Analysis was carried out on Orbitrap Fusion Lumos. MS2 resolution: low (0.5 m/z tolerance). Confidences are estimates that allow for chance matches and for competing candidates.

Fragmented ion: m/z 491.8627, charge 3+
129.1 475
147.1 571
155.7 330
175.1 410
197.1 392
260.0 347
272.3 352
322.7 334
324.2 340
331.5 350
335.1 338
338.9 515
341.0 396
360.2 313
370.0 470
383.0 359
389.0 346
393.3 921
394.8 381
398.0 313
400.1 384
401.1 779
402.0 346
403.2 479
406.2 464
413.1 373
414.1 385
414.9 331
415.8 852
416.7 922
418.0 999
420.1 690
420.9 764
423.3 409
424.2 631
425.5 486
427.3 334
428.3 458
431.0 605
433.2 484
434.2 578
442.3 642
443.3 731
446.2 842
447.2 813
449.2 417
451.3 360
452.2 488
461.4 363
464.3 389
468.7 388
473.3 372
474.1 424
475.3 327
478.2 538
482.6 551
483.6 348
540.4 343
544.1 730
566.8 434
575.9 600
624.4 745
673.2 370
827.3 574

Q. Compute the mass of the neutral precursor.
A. 1472.566 Da, which is the difference m/z − 1.00728 multiplied by 3.

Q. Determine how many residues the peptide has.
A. Residue count: 15.

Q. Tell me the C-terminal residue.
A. Residue: arginine (R).

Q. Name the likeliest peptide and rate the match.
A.
1. GAPADHGPEGS(ph)GGER - 99%

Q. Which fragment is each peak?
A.
| m/z | ion |
|---|---|
| 129.1 | b2 |
| 175.1 | y1 |
| 416.7 | b9^2 |
| 418.0 | y4 |
| 673.2 | y13^2 |